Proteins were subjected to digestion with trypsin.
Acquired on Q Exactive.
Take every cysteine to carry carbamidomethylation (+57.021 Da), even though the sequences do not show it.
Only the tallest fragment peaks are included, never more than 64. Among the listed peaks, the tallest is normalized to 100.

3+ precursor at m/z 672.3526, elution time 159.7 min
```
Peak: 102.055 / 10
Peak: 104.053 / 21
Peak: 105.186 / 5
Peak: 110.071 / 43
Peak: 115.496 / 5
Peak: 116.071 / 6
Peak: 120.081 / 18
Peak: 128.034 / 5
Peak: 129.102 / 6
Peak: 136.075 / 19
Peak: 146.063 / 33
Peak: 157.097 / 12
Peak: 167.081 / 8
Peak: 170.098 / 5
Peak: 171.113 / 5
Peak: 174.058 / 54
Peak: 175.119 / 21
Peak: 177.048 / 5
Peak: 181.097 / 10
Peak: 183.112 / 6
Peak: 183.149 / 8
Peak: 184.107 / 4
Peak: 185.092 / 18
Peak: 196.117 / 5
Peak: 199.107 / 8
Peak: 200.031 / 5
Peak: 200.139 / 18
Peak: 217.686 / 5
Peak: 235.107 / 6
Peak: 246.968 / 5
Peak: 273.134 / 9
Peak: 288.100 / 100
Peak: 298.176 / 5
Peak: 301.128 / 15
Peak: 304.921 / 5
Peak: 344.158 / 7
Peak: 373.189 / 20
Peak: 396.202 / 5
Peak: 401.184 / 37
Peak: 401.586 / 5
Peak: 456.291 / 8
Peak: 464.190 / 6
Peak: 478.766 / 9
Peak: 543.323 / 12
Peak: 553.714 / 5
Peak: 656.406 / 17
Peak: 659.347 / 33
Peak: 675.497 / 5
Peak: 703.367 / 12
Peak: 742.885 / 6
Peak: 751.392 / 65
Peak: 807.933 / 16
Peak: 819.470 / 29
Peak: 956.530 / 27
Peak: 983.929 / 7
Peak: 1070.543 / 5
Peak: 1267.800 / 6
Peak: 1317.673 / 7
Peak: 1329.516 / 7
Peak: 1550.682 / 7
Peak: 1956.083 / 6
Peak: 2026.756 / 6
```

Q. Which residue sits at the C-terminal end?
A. Arginine, symbol R.

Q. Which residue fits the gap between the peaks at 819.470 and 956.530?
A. Here the gap is 137.060, a match for histidine (H) with its residue mass of 137.059.

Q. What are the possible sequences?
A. [Acetyl]-MNLLPSPTYHYISPLAR, confident, 99%

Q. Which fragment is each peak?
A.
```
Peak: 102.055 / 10 unassigned
Peak: 104.053 / 21 imm(M)
Peak: 105.186 / 5 unassigned
Peak: 110.071 / 43 imm(H)
Peak: 115.496 / 5 unassigned
Peak: 116.071 / 6 unassigned
Peak: 120.081 / 18 unassigned
Peak: 128.034 / 5 unassigned
Peak: 129.102 / 6 unassigned
Peak: 136.075 / 19 imm(Y)
Peak: 146.063 / 33 a1
Peak: 157.097 / 12 internal PS-CO
Peak: 167.081 / 8 internal PS-H2O
Peak: 170.098 / 5 unassigned
Peak: 171.113 / 5 internal PT-CO
Peak: 174.058 / 54 b1
Peak: 175.119 / 21 y1
Peak: 177.048 / 5 unassigned
Peak: 181.097 / 10 internal PT-H2O
Peak: 183.112 / 6 unassigned
Peak: 183.149 / 8 unassigned
Peak: 184.107 / 4 unassigned
Peak: 185.092 / 18 internal PS
Peak: 196.117 / 5 unassigned
Peak: 199.107 / 8 internal PT
Peak: 200.031 / 5 unassigned
Peak: 200.139 / 18 unassigned
Peak: 217.686 / 5 unassigned
Peak: 235.107 / 6 unassigned
Peak: 246.968 / 5 unassigned
Peak: 273.134 / 9 internal YH-CO
Peak: 288.100 / 100 b2
Peak: 298.176 / 5 internal LPS
Peak: 301.128 / 15 internal YH
Peak: 304.921 / 5 unassigned
Peak: 344.158 / 7 unassigned
Peak: 373.189 / 20 a3
Peak: 396.202 / 5 unassigned
Peak: 401.184 / 37 b3
Peak: 401.586 / 5 unassigned
Peak: 456.291 / 8 y4
Peak: 464.190 / 6 internal YHY
Peak: 478.766 / 9 y8++
Peak: 543.323 / 12 y5
Peak: 553.714 / 5 unassigned
Peak: 656.406 / 17 y6
Peak: 659.347 / 33 y11++
Peak: 675.497 / 5 unassigned
Peak: 703.367 / 12 unassigned
Peak: 742.885 / 6 unassigned
Peak: 751.392 / 65 y13++
Peak: 807.933 / 16 y14++
Peak: 819.470 / 29 y7
Peak: 956.530 / 27 y8
Peak: 983.929 / 7 unassigned
Peak: 1070.543 / 5 unassigned
Peak: 1267.800 / 6 unassigned
Peak: 1317.673 / 7 unassigned
Peak: 1329.516 / 7 unassigned
Peak: 1550.682 / 7 unassigned
Peak: 1956.083 / 6 unassigned
Peak: 2026.756 / 6 unassigned
```

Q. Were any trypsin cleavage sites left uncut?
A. No site was missed.

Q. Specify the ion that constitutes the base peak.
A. The peak at m/z 288.100 belongs to b2, i.e. the first 2 residues (MN), charge 1+.

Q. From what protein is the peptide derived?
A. Bm2291 (Bm2291, A0A0H5SDM0), residues 1 to 17.

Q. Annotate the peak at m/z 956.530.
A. The annotation at m/z 956.530 is y8, which stands for the last 8 residues (HYISPLAR), charge 1+.